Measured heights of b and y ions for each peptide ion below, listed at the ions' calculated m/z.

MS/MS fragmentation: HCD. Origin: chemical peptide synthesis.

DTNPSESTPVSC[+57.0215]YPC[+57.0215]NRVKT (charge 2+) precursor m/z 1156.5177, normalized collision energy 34
217.082 16 "b2"
248.160 9 "y2"
331.125 21 "b3"
428.178 14 "b4"
503.330 8 "y4"
515.210 8 "b5"
617.373 6 "y5"
642.795 5 "y10^2+"
644.252 10 "b6"
731.284 6 "b7"
740.855 26 "y12^2+"
777.404 9 "y6"
791.379 9 "y13^2+"
832.332 10 "b8"
834.895 5 "y14^2+"
874.456 100 "y7"
899.417 10 "y15^2+"
942.933 7 "y16^2+"
991.459 74 "y17^2+"
1037.520 24 "y8"
1048.480 9 "y18^2+"
1099.004 5 "y19^2+"
1197.550 14 "y9"
1284.582 33 "y10"
1480.703 60 "y12"
1581.751 6 "y13"
1668.783 6 "y14"

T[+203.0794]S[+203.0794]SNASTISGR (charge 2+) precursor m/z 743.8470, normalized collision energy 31
175.119 13 "y1"
232.140 10 "y2"
319.172 42 "y3"
432.257 20 "y4"
446.728 14 "y9^2+"
533.304 36 "y5"
620.336 100 "y6"
691.373 43 "y7"
805.416 39 "y8"
892.448 82 "y9"

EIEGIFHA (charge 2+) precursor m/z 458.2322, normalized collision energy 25
227.114 35 "y2"
243.134 17 "b2"
244.137 5 "y4^2+"
337.169 4 "y6^2+"
374.182 76 "y3"
393.711 3 "y7^2+"
487.266 15 "y4"
544.288 100 "y5"
673.330 93 "y6"
786.414 3 "y7"

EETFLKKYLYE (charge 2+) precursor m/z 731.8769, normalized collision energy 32
148.060 21 "y1"
259.092 48 "b2"
311.124 100 "y2"
360.140 24 "b3"
424.208 4 "y3"
478.776 4 "y7^2+"
507.209 8 "b4"
520.277 3 "b8^2+"
552.310 12 "y8^2+"
576.819 4 "b9^2+"
587.271 2 "y4"
602.834 37 "y9^2+"
620.293 6 "b5"
658.350 10 "b10^2+"
667.356 14 "y10^2+"
715.366 23 "y5"
843.461 34 "y6"
876.483 8 "b7"
956.545 30 "y7"
1039.546 14 "b8"
1103.614 9 "y8"
1152.630 16 "b9"
1204.661 8 "y9"
1315.693 2 "b10"

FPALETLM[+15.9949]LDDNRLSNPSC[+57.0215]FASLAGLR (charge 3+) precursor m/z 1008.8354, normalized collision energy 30
175.119 18 "y1"
245.128 67 "b2"
316.166 72 "b3"
345.224 3 "y3"
416.262 3 "y4"
429.250 36 "b4"
529.346 3 "y5"
558.292 38 "b5"
589.803 23 "y11^2+"
616.378 13 "y6"
659.340 28 "b6"
687.415 10 "y7"
772.424 13 "b7"
824.933 5 "y15^2+"
834.483 10 "y8"
881.954 100 "y16^2+"
919.459 10 "b8"
923.954 5 "b16^2+"
939.468 54 "y17^2+"
994.514 18 "y9"
996.981 51 "y18^2+"
1053.523 54 "y19^2+"
1081.546 13 "y10"
1127.041 41 "y20^2+"
1147.570 10 "b10"
1178.599 33 "y11"
1183.583 38 "y21^2+"
1205.064 10 "b21^2+"
1234.107 67 "y22^2+"
1262.597 13 "b11"
1292.642 10 "y12"
1298.628 49 "y23^2+"
1355.170 31 "y24^2+"
1379.674 8 "y13"
1390.689 44 "y25^2+"

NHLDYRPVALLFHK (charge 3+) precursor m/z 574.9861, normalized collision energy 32
147.113 41 "y1"
252.109 78 "b2"
284.172 25 "y2"
365.193 10 "b3"
400.196 3 "b6^2+"
431.240 6 "y3"
480.220 25 "b4"
533.775 13 "b9^2+"
590.317 28 "b10^2+"
622.369 100 "y10^2+"
643.283 3 "b5"
646.859 32 "b11^2+"
657.408 3 "y5"
679.883 29 "y11^2+"
720.393 10 "b12^2+"
728.445 4 "y6"
736.425 54 "y12^2+"
788.923 3 "b13^2+"
924.567 7 "y8"
1179.627 4 "b10"
1292.711 7 "b11"
1439.779 7 "b12"

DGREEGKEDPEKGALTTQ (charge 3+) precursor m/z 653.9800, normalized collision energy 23
147.076 58 "y1"
248.124 33 "y2"
451.204 8 "b8^2+"
472.756 25 "y9^2+"
508.718 100 "b9^2+"
806.384 25 "b15^2+"
856.908 42 "b16^2+"
907.432 58 "b17^2+"
944.505 25 "y9"
1016.428 8 "b9"

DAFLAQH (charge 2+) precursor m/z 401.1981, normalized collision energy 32
156.077 100 "y1"
187.071 20 "b2"
284.135 10 "y2"
308.166 1 "y5^2+"
334.140 7 "b3"
355.172 39 "y3"
468.257 30 "y4"
615.325 11 "y5"

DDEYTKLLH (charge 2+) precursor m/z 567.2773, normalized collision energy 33
156.077 100 "y1"
231.061 46 "b2"
269.161 20 "y2"
306.197 2 "y5^2+"
360.104 35 "b3"
382.245 12 "y3"
387.729 12 "y6^2+"
452.250 11 "y7^2+"
509.764 10 "y8^2+"
510.340 11 "y4"
523.167 4 "b4"
611.388 24 "y5"
624.215 5 "b5"
752.310 1 "b6"
774.451 14 "y6"
865.394 7 "b7"
903.493 4 "y7"
978.478 5 "b8"